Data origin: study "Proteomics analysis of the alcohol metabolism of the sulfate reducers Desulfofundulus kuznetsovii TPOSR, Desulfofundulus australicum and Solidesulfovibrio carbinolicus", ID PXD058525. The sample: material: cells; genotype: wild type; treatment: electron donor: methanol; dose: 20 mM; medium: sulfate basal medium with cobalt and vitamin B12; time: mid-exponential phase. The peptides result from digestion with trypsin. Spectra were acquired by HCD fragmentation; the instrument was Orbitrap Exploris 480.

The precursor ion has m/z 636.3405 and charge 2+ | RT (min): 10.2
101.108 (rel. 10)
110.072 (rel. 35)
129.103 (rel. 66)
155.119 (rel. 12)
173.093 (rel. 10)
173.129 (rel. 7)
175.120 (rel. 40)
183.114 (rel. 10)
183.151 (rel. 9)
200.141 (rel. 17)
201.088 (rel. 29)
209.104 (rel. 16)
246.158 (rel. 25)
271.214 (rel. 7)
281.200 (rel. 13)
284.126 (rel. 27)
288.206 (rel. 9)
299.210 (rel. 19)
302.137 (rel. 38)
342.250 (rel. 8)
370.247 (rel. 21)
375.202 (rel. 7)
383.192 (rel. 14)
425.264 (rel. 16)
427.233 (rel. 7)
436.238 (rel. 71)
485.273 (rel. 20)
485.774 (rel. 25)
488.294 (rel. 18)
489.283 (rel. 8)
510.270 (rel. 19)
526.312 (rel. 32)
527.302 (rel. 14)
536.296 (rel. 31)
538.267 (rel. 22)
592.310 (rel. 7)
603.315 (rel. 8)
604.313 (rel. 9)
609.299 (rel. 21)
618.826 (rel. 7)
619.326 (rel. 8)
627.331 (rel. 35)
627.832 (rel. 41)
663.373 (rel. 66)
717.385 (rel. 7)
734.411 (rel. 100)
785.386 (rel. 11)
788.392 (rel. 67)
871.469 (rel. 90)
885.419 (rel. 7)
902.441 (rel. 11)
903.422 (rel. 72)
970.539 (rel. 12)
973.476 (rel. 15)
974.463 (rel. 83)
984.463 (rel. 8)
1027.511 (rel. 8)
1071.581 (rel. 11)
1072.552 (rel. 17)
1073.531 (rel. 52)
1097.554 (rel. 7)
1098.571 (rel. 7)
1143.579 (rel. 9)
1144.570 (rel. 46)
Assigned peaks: 175.120 = y1 +R, 246.158 = y2 +A, 375.202 = y3 +E, 488.294 = y4 +I, 603.315 = y5 +D, 788.392 = y7 +GQ, 902.441 = y8 +N, 973.476 = y9 +A, 1072.552 = y10 +V, 1143.579 = y11 +A, 200.141 = b2 +KA, 299.210 = b3 +V, 370.247 = b4 +A, 1097.554 = b11, 885.419 = y8-NH3, 183.114 = b2-NH3, 281.200 = b3-H2O, 101.108 = a1, 271.214 = a3, 342.250 = a4, 627.331 = precursor-H2O^2, 627.832 = precursor-NH3^2
Sequences that fit:
- KAVANGQDIEAR, probability 99%
Modified residues: none | Precursor mass error: +2.7 ppm | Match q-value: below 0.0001 | Source protein: L-threonine dehydrogenase (C3Y92_00550, A0A4P6HFU0) | Residues: 233-244 | Residues the ladder does not order: G6-Q7